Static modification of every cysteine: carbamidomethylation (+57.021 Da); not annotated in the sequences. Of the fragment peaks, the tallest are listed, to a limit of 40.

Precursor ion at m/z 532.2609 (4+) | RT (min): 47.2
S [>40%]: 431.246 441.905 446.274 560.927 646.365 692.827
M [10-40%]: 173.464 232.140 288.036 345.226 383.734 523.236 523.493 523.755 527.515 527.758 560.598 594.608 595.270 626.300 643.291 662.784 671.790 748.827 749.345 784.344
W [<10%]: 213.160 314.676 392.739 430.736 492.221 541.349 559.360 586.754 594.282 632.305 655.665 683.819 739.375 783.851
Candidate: DASPGRGSHSQ(+0.98)SSSPGALTLGR
P(correct): 70%
Competing matches: something else (confidence 30%)
Ion assignments: 232.140 [y2], 345.226 [y3], 383.734 [y8-H2O^2], 392.739 [y8^2], 446.274 [y4], 523.236 [b17^3], 527.758 [precursor-H2O^4], 541.349 [y5-H2O], 559.360 [y5], 560.927 [b18^3], 594.608 [b19^3], 632.305 [b20^3], 662.784 [b14-H2O^2], 671.790 [b14^2], 748.827 [b16^2], 784.344 [b17^2]

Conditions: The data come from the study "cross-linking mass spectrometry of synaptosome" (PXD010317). Derived from Mus musculus. Experimental condition: run type: fraction series; strain: C57BL/6; material: cerebellum; extract: synaptosome fraction; treatment: DSSO cross-linking; fraction: SCX fraction 17. Cleavage enzyme: trypsin. Fragment spectra were generated by CID and measured on LTQ Orbitrap Elite.